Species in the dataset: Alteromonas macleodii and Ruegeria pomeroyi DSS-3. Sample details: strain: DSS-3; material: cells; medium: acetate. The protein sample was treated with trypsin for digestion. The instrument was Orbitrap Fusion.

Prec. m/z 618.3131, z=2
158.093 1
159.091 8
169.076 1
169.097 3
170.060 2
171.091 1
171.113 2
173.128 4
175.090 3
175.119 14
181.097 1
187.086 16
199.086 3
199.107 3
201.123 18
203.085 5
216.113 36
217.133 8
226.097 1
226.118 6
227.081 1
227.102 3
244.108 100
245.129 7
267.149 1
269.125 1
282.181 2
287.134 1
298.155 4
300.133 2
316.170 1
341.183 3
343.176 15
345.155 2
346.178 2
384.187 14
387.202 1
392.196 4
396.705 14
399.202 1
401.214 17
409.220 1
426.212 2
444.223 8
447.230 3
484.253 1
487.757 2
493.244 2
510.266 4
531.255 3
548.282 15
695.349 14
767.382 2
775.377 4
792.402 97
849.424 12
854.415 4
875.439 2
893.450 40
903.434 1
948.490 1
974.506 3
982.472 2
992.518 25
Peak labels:
mz,ion
158.093,y1-NH3
159.091,immonium W
171.113,int TP-CO
173.128,int VT-CO
175.119,y1
181.097,int TP-H2O
199.107,int TP
201.123,int VT
216.113,a2
217.133,int PF-CO
226.097,b2-H2O
227.102,int PE
244.108,b2
245.129,int PF
287.134,y2-NH3
343.176,b3
346.178,int TPF
384.187,y3-NH3
387.202,int WVT
392.196,int PFF
396.705,y6²⁺
401.214,y3
426.212,b4-H2O
444.223,b4
447.230,y7²⁺
484.253,int WVTP
487.757,y8-H2O²⁺
493.244,int TPFF
531.255,y4-NH3
548.282,y4
695.349,y5
775.377,y6-NH3
792.402,y6
875.439,y7-H2O
893.450,y7
974.506,y8-H2O
992.518,y8
Top candidate: GWVTPFFPER (very strong, 99%)
Modifications: none
Formula: C61H82N14O14
Theoretical neutral mass: 1234.6135 Da
Precursor mass error: -1.5 ppm
Intensity explained: 85%
Bonds covered: 7 of 9
Taxon: Ruegeria pomeroyi
Probable co-eluting peptide: MALPALDSAQSAWTAYR, charge 3, m/z 617.97; its peaks: b2 203.085, b3 316.170, y3 409.220, y4 510.266, y6 767.382, y7 854.415, y8 982.472